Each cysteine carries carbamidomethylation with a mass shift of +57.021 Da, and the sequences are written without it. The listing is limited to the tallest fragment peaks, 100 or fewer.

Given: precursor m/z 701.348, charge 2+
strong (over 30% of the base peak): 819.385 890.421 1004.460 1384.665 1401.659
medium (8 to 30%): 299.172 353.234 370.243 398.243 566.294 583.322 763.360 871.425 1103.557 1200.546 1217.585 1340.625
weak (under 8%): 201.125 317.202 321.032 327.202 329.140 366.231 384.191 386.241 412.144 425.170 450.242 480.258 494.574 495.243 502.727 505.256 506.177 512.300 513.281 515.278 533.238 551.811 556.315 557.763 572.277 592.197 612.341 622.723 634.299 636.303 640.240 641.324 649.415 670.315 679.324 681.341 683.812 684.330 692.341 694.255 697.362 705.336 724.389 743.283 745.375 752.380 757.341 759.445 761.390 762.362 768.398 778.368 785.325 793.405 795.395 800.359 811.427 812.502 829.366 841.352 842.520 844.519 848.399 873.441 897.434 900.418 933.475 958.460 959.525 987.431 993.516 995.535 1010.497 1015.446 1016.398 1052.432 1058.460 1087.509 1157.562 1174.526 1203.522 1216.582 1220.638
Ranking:
1) ALNVNAGGAEGMAAR [0.99]
Modified residues: none
Elemental formula: C56H96N20O20S
Monoisotopic mass: 1400.6830 Da
Share of listed intensity explained: 51%
Backbone bonds with an ion: 9 of 14
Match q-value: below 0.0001
Observed mass: 1400.681 Da
Matched peaks: b3 at 299.172; LNV internal at 327.202; a4 at 370.243; b4 at 398.243; y11 2+ at 502.727; y5 at 505.256; b6-NH3 at 566.294; b6 at 583.322; y6 at 634.299; prec-H2O 2+ at 692.341; b8 at 697.362; y7 at 705.336; y8 at 762.362; b9 at 768.398; y9 at 819.385; y10 at 890.421; b10 at 897.434; y11-NH3 at 987.431; y11 at 1004.460; y13-NH3 at 1200.546; y13 at 1217.585

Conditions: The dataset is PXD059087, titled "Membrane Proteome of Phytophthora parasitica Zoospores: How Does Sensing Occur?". The origin of the sample is Phytophthora nicotianae. The sample: material: zoospore flagella membrane fraction; time: zoospore stage; medium: V8 liquid medium, then 2% water agar for 7 days, zoospores released in water; extract: membrane-enriched (Mem-PER), SDS-PAGE gel band in-gel tryptic digest. Digestion of the proteins employed trypsin. Tandem mass spectra were obtained on timsTOF Pro.